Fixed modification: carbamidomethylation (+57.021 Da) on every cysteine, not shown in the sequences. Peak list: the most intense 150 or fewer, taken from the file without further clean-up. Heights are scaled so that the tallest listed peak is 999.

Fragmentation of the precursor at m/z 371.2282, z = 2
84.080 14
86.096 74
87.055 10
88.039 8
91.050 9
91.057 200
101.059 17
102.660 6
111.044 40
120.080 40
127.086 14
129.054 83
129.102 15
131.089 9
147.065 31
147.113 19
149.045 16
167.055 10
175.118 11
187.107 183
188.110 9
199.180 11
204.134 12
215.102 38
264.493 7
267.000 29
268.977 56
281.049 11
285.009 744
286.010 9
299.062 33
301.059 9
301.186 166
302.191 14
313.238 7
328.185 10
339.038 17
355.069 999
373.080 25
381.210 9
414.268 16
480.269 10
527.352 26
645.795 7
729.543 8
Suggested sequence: DVLIPGK
Confidence: 98%
Modifications: none; Molecular formula: C34H60N8O10; Precursor error: -1.9 ppm; Explained intensity: 20%; Bond coverage: 5 of 6; Precursor neutral mass: 740.442 Da; Order taken from the database: D1-V2
Annotated peaks: [(147.113, "y_1"), (204.134, "y_2"), (301.186, "y_3"), (414.268, "y_4"), (527.352, "y_5"), (215.102, "b_2"), (328.185, "b_3"), (129.102, "y_1-H2O"), (88.039, "a_1"), (187.107, "a_2"), (84.080, "imm. K-NH3"), (86.096, "imm. L/I"), (188.110, "a_2 M+1"), (302.191, "y_3 M+1")]

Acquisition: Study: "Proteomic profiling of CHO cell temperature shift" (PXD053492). Species sampled: Cricetulus griseus. Sample details: strain: CHO-K1 (monoclonal antibody producing); material: cells; medium: SFM-II; treatment: temperature shift to 31 °C. The proteins underwent trypsin digestion. Instrument and fragmentation method: Orbitrap Eclipse, HCD.